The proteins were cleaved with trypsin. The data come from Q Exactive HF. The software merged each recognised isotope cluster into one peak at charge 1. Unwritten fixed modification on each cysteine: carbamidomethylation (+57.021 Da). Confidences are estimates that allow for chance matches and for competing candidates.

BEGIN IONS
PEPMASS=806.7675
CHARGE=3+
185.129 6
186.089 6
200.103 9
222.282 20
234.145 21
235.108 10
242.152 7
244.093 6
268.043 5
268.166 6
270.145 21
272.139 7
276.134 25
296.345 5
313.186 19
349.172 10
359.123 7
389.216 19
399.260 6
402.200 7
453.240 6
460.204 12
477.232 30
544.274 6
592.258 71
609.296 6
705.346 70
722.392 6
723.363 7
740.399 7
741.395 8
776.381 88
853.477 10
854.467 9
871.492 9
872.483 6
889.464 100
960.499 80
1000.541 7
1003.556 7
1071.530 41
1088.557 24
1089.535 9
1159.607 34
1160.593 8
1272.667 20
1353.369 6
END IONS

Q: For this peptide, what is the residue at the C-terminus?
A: Lysine, written K.

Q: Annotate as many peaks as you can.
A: 234.145: y2+; 349.172: y3+; 477.232: y4+; 592.258: y5+; 705.346: y6+; 776.381: y7+; 889.464: y8+; 960.499: y9+; 1088.557: y10+; 1159.607: y11+; 1272.667: y12+; 402.200: b4+; 544.274: b6+; 871.492: b9+; 460.204: y4-NH3+; 1071.530: y10-NH3+; 270.145: b3-H2O+; 740.399: b8-H2O+; 853.477: b9-H2O+; 854.467: b9-NH3+; 1000.541: b10-H2O+; 185.129: int. LA; 186.089: int. NA; 200.103: int. AQ; 242.152: int. QL; 244.093: int. DQ; 276.134: int. FQ; 313.186: int. QLA; 359.123: int. DQD; 389.216: int. LFQ; 399.260: int. ATLL

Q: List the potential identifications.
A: SSINAATLLFQLAQALALDQDSK
Estimated probability: 0.99

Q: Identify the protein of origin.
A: Clustered mitochondria protein homolog (CLU1, A0A444RVN0), residues 1120 to 1142.

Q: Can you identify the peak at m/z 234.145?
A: The ion y2+ accounts for m/z 234.145: the last 2 residues (SK), charge 1+.